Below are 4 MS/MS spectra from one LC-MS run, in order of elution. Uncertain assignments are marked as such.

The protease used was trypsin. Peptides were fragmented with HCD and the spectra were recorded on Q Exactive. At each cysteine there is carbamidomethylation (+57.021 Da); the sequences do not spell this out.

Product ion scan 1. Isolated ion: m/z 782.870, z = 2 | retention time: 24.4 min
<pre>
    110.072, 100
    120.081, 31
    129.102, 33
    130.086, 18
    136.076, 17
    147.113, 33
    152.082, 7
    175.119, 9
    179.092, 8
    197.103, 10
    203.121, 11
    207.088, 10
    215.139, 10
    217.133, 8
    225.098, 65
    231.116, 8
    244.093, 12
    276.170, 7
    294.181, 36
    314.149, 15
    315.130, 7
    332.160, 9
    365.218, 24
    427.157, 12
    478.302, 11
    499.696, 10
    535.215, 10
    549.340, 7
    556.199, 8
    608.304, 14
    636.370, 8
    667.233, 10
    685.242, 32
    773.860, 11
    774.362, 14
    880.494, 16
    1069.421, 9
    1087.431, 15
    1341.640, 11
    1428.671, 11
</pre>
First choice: none found

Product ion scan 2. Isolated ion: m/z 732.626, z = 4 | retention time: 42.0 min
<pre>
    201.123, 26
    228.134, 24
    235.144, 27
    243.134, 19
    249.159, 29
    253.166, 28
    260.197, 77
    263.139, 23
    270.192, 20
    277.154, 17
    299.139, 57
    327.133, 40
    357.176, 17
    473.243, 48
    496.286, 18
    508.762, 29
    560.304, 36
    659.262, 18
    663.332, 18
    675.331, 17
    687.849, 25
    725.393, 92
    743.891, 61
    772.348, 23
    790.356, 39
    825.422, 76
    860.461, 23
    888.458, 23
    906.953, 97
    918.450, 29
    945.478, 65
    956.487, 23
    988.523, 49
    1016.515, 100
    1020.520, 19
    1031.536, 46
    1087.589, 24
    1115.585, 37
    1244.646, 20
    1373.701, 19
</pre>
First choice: DIASQGIYPAVDPLDSTSRILSPEVVGQ (40%)
Peak identities:
<pre>
    201.123, 26 [a2]
    228.134, 24 [?]
    235.144, 27 [?]
    243.134, 19 [?]
    249.159, 29 [?]
    253.166, 28 [?]
    260.197, 77 [?]
    263.139, 23 [?]
    270.192, 20 [?]
    277.154, 17 [?]
    299.139, 57 [?]
    327.133, 40 [?]
    357.176, 17 [?]
    473.243, 48 [?]
    496.286, 18 [?]
    508.762, 29 [?]
    560.304, 36 [?]
    659.262, 18 [?]
    663.332, 18 [?]
    675.331, 17 [?]
    687.849, 25 [?]
    725.393, 92 [?]
    743.891, 61 [?]
    772.348, 23 [?]
    790.356, 39 [?]
    825.422, 76 [?]
    860.461, 23 [?]
    888.458, 23 [?]
    906.953, 97 [?]
    918.450, 29 [?]
    945.478, 65 [b9]
    956.487, 23 [?]
    988.523, 49 [a10]
    1016.515, 100 [b10]
    1020.520, 19 [?]
    1031.536, 46 [?]
    1087.589, 24 [a11]
    1115.585, 37 [b11]
    1244.646, 20 [?]
    1373.701, 19 [?]
</pre>

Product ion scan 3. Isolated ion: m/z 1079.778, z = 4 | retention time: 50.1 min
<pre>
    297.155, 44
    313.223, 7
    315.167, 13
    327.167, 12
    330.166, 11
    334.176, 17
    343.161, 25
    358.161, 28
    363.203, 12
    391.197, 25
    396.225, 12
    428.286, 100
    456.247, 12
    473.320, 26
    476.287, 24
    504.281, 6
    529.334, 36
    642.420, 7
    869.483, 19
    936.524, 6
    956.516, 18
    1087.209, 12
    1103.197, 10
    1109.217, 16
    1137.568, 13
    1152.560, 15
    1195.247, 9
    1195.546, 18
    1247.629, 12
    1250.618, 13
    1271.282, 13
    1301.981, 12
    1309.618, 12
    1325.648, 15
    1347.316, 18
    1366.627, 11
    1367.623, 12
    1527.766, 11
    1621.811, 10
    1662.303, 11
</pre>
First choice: YLGGIDLEMPQTFHNVIN(deam)GGEHADNGIDIQEFM(ox)ITPIAK selected as M+1 (40%); or YLGGIDLEMPQTFHNVINGGEHADN(deam)GIDIQEFM(ox)ITPIAK selected as M+1 (40%)
Peak identities for the leading candidate:
<pre>
    297.155, 44 [?]
    313.223, 7 [y3-H2O]
    315.167, 13 [?]
    327.167, 12 [internal PQT]
    330.166, 11 [?]
    334.176, 17 [b3]
    343.161, 25 [internal GGID]
    358.161, 28 [internal DLE]
    363.203, 12 [a4]
    391.197, 25 [b4]
    396.225, 12 [?]
    428.286, 100 [y4]
    456.247, 12 [?]
    473.320, 26 [?]
    476.287, 24 [a5]
    504.281, 6 [b5]
    529.334, 36 [y5]
    642.420, 7 [y6]
    869.483, 19 [?]
    936.524, 6 [y8]
    956.516, 18 [?]
    1087.209, 12 [?]
    1103.197, 10 [?]
    1109.217, 16 [?]
    1137.568, 13 [?]
    1152.560, 15 [?]
    1195.247, 9 [?]
    1195.546, 18 [?]
    1247.629, 12 [?]
    1250.618, 13 [y23++]
    1271.282, 13 [y34+++]
    1301.981, 12 [?]
    1309.618, 12 [?]
    1325.648, 15 [?]
    1347.316, 18 [?]
    1366.627, 11 [?]
    1367.623, 12 [?]
    1527.766, 11 [?]
    1621.811, 10 [?]
    1662.303, 11 [y30++]
</pre>

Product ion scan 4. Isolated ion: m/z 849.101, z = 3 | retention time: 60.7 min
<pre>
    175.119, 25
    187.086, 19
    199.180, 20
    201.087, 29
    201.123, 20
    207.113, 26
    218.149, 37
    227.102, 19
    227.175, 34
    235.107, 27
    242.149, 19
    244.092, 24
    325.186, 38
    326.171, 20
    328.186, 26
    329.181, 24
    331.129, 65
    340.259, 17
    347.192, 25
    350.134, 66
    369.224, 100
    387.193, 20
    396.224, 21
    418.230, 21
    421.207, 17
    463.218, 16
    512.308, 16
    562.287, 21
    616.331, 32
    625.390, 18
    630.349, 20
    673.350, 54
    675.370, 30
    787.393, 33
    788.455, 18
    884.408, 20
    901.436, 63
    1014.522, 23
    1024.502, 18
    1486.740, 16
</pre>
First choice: YADVLLLLAEADNEINNGPTAEAK selected as M+1 (95%)
Peak identities:
<pre>
    175.119, 25 [?]
    187.086, 19 [?]
    199.180, 20 [internal LL-CO]
    201.087, 29 [internal AE]
    201.123, 20 [y2-NH3]
    207.113, 26 [a2]
    218.149, 37 [y2]
    227.102, 19 [?]
    227.175, 34 [internal LL]
    235.107, 27 [b2]
    242.149, 19 [?]
    244.092, 24 [internal NE]
    325.186, 38 [?]
    326.171, 20 [?]
    328.186, 26 [internal DVL]
    329.181, 24 [y3-H2O]
    331.129, 65 [?]
    340.259, 17 [internal LLL]
    347.192, 25 [y3]
    350.134, 66 [b3]
    369.224, 100 [?]
    387.193, 20 [?]
    396.224, 21 [?]
    418.230, 21 [y4]
    421.207, 17 [?]
    463.218, 16 [?]
    512.308, 16 [?]
    562.287, 21 [b5]
    616.331, 32 [y6]
    625.390, 18 [?]
    630.349, 20 [?]
    673.350, 54 [y7]
    675.370, 30 [b6]
    787.393, 33 [y8]
    788.455, 18 [b7]
    884.408, 20 [y9-NH3]
    901.436, 63 [y9]
    1014.522, 23 [y10]
    1024.502, 18 [?]
    1486.740, 16 [?]
</pre>